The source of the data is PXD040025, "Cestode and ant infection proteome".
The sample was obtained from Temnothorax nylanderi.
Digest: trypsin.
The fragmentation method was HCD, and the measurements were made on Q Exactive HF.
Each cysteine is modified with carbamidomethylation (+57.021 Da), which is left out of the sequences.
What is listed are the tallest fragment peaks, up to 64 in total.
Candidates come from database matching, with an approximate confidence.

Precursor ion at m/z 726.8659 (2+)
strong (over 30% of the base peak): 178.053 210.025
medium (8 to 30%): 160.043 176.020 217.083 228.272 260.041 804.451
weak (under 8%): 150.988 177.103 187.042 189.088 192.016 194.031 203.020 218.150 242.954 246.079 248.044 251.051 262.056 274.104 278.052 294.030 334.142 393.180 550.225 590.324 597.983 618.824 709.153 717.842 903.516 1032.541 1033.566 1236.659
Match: SEGFEVSKEELAK (prob. 99%)
PTMs: none
Molecular formula: C63H101N15O24
Theoretical neutral mass: 1451.7144 Da
Share of listed intensity explained: 17%
Bonds covered: 6 of 12
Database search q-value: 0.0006
Protein: Profilin (LOC112468604, A0A6J1RLV6)
Peak assignments:
218.150: y2
804.451: y7
903.516: y8
1032.541: y9
590.324: y10 2+
1236.659: y11
618.824: y11 2+
217.083: b2
274.104: b3
550.225: b5
189.088: a2